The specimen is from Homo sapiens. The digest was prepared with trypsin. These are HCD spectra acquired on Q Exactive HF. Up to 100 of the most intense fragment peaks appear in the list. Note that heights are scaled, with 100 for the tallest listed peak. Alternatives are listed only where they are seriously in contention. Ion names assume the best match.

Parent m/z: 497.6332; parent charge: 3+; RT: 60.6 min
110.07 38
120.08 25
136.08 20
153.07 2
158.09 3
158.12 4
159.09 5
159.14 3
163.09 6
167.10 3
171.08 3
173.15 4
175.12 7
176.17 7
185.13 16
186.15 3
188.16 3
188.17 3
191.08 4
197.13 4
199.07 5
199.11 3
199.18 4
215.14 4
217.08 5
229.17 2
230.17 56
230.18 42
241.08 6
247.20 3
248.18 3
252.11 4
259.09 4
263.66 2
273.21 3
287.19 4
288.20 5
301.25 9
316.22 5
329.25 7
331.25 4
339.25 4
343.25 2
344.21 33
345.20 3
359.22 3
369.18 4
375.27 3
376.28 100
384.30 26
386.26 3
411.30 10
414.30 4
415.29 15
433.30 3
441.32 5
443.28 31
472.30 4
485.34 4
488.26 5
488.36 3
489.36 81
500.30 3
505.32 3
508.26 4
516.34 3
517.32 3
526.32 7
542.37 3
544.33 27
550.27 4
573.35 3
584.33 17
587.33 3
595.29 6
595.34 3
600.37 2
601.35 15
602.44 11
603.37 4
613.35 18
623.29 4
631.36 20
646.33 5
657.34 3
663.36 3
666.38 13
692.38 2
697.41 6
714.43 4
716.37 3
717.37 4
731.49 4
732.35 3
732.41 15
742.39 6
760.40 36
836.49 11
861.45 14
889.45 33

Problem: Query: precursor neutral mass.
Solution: It is 1489.878 Da, since (m/z − 1.00728) × 3 gives that value.

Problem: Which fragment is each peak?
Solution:
| m/z | ion |
|---|---|
| 376.28 | y1 |
| 489.36 | y2 |
| 602.44 | y3 |
| 731.49 | y4 |
| 344.21 | b1 |
| 443.28 | b2 |
| 544.33 | b3 |
| 631.36 | b4 |
| 760.40 | b5 |
| 889.45 | b6 |
| 526.32 | b3-H2O |
| 613.35 | b4-H2O |
| 742.39 | b5-H2O |
| 316.22 | a1 |
| 415.29 | a2 |
| 516.34 | a3 |
| 603.37 | a4 |
| 732.41 | a5 |
| 861.45 | a6 |
| 199.07 | SE-H2O internal |
| 217.08 | SE internal |
| 241.08 | EE-H2O internal |
| 259.09 | EE internal |
| 230.17 | tag ion |

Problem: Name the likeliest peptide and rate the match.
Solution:
1. (tmt)-NVTSEEILK(tmt) (99%)

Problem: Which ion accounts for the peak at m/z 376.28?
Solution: Ion: y1. m/z: 376.28. Corresponds to the last residue (K), charge 1+.

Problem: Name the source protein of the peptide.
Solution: DNA-directed RNA polymerase I subunit RPA49 (POLR1E, Q9GZS1), residues 237 to 245.

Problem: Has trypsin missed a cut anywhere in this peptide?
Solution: Count: 0.

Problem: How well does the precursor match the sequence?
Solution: The error is +1.4 ppm, given a calculated m/z of 497.6325.